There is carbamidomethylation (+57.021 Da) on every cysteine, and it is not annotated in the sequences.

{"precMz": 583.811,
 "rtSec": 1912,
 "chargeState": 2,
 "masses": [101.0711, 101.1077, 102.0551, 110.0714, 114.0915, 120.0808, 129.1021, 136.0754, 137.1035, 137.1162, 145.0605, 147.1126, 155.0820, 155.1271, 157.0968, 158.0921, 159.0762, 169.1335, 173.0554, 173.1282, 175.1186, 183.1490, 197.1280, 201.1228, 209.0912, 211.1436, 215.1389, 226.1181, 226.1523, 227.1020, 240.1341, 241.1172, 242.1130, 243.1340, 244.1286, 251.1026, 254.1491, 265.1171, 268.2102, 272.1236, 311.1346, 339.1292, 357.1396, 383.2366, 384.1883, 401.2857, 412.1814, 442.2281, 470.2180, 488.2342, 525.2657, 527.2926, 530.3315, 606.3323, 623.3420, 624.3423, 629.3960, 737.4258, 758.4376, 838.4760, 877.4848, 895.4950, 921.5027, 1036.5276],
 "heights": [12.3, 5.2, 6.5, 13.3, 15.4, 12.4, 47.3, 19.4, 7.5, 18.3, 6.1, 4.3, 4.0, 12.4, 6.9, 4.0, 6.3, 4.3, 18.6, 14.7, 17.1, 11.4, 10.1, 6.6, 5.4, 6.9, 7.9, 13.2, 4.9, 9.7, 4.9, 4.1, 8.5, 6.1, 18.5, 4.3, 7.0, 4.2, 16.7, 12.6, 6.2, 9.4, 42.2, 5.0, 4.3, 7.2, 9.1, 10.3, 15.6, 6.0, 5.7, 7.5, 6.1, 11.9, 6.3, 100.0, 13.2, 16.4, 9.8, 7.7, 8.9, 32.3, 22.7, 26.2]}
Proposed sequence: DGVGTLPGSDLK[Label:13C(6)15N(2)] (confidence 0.99)
Modified residues: a heavy SILAC label on K12; Molecular formula: C43[13C]6H83N11[15N]2O19; Theoretical neutral mass: 1165.6070 Da; Cleavages seen: 9 of 11; Protein match: Lethal(3)malignant brain tumor-like protein 3 (L3MBTL3, Q96JM7); Residues: 23-34; Species: Homo sapiens; Residues the ladder does not order: D1-G2, G8-S9
Fragment annotation: 137.12 y(1)-H2O, 145.06 a(2), 155.13 y(1), 173.06 b(2), 242.11 PGS internal, 244.13 a(3), 268.21 y(2), 272.12 b(3), 311.13 b(4)-H2O, 357.14 PGSD internal, 383.24 y(3), 412.18 b(5)-H2O, 525.27 b(6)-H2O, 527.29 y(5), 606.33 y(6)-H2O, 624.34 y(6), 737.43 y(7), 838.48 y(8), 877.48 y(9)-H2O, 895.50 y(9)

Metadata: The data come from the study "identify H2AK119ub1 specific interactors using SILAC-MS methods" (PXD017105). In terms of species, the sample is from Homo sapiens. enzyme=trypsin. Data were collected with HCD fragmentation on Q Exactive.